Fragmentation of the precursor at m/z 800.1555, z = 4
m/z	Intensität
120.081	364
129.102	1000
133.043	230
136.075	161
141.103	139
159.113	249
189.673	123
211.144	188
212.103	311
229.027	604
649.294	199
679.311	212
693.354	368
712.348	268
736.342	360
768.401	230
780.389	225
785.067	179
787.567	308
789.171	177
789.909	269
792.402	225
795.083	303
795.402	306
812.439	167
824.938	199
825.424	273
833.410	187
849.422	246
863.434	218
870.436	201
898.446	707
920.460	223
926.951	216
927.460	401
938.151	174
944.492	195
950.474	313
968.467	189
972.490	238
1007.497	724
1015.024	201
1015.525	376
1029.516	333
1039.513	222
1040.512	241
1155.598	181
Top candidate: KKVADALTNAVAHVDDM(+15.99)PNALSALSDLH(+57.02)AH
ID confidence: speculative
Close rivals: KKVADALTNAVAHVDDM(+15.99)PNALSALSDLHAH(+57.02) [speculative]; KKVADALTNAVAHVDDM(+15.99)PNALSALSD(+57.02)LHAH [speculative]
The fragments leave the site open.
Precursor neutral mass: 3196.593 Da
Assignments for the first candidate: 649.294: y5 | 736.342: y6 | 849.422: y7 | 920.460: y8 | 1007.497: y9 | 129.102: b2²⁺ | 824.938: b16²⁺ | 898.446: b17²⁺ | 1039.513: b20²⁺ | 693.354: b20³⁺

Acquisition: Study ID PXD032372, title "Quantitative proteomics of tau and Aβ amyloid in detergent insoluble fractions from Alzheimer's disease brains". The sample under study is from Homo sapiens. Recorded for this sample: material: frontal cortex; clinical group: Alzheimer's disease. Peptides were produced with Lys-N as the protease. Measured on Orbitrap Eclipse (HCD).